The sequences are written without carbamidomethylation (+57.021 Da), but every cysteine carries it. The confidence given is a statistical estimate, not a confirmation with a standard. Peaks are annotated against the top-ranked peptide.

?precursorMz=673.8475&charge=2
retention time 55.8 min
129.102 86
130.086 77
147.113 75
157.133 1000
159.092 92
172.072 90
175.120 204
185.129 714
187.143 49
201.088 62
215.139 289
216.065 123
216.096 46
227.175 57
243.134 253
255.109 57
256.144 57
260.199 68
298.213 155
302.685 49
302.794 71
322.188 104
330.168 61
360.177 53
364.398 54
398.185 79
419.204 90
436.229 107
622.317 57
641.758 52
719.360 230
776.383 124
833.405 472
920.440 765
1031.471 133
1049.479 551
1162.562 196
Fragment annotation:
175.120 → y1+
322.188 → y2+
436.229 → y3+
622.317 → y4+
719.360 → y5+
776.383 → y6+
833.405 → y7+
920.440 → y8+
1049.479 → y9+
1162.562 → y10+
185.129 → b2+
298.213 → b3+
419.204 → y3-NH3+
1031.471 → y9-H2O+
157.133 → a2+
215.139 → int. IE-CO
227.175 → int. II
243.134 → int. IE
330.168 → int. IES
398.185 → int. PWN
159.092 → imm(W)
Putative IDs:
1. AIIESGGPWNFR (99%)
Modified residues: none
Monoisotopic mass: 1345.6779 Da
Precursor neutral mass: 1345.680 Da
Order not shown by the fragments: A1-I2

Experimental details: The study covers Lodderomyces parapsilosis and Planoprotostelium fungivorum. Sample conditions: material: amoeba trophozoite cytoplasmic granules; medium: 2 mM phosphate buffer with Candida parapsilosis as food; extract: 2% acetic acid extract of membrane pellet, 10 kDa concentrated. Proteolysis: trypsin. Measurements were performed with Q Exactive HF as the instrument.